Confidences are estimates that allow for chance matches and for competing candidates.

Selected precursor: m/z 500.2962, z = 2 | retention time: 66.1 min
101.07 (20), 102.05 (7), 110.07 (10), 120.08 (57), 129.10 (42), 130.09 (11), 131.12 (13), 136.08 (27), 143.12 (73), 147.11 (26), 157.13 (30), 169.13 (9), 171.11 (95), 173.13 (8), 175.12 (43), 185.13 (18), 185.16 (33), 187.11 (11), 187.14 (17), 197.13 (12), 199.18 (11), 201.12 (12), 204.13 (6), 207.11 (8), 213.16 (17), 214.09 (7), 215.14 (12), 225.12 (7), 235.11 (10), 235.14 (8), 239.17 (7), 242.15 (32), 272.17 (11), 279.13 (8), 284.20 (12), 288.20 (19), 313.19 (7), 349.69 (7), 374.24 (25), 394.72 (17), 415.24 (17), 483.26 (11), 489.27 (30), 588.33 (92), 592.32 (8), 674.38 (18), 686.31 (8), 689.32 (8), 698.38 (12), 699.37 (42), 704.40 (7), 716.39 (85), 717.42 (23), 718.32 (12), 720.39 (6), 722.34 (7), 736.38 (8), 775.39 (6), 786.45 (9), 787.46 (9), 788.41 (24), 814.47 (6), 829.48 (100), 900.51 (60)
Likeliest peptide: VALQVDGGLK (99%)
Modifications: none
Formula: C44H78N12O14
Matched intensity: 59%
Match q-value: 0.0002
Peak annotations:
101.07 20 immonium Q
102.05 7 unassigned
110.07 10 unassigned
120.08 57 unassigned
129.10 42 y1-H2O
130.09 11 y1-NH3
131.12 13 unassigned
136.08 27 unassigned
143.12 73 a2
147.11 26 y1
157.13 30 int. AL-CO
169.13 9 unassigned
171.11 95 b2
173.13 8 unassigned
175.12 43 unassigned
185.13 18 int. AL
185.16 33 unassigned
187.11 11 unassigned
187.14 17 unassigned
197.13 12 unassigned
199.18 11 unassigned
201.12 12 unassigned
204.13 6 unassigned
207.11 8 unassigned
213.16 17 unassigned
214.09 7 unassigned
215.14 12 unassigned
225.12 7 unassigned
235.11 10 unassigned
235.14 8 unassigned
239.17 7 unassigned
242.15 32 int. LQ
272.17 11 unassigned
279.13 8 unassigned
284.20 12 b3
288.20 19 unassigned
313.19 7 int. ALQ
349.69 7 y7-H2O^2
374.24 25 y4
394.72 17 unassigned
415.24 17 y8^2
483.26 11 unassigned
489.27 30 y5
588.33 92 y6
592.32 8 unassigned
674.38 18 unassigned
686.31 8 unassigned
689.32 8 unassigned
698.38 12 y7-H2O
699.37 42 y7-NH3
704.40 7 unassigned
716.39 85 y7
717.42 23 unassigned
718.32 12 unassigned
720.39 6 unassigned
722.34 7 unassigned
736.38 8 unassigned
775.39 6 unassigned
786.45 9 unassigned
787.46 9 unassigned
788.41 24 unassigned
814.47 6 unassigned
829.48 100 y8
900.51 60 y9

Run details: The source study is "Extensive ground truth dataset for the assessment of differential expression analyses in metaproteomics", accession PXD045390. Digestion was done with trypsin. Measured on Orbitrap Exploris 480 (HCD).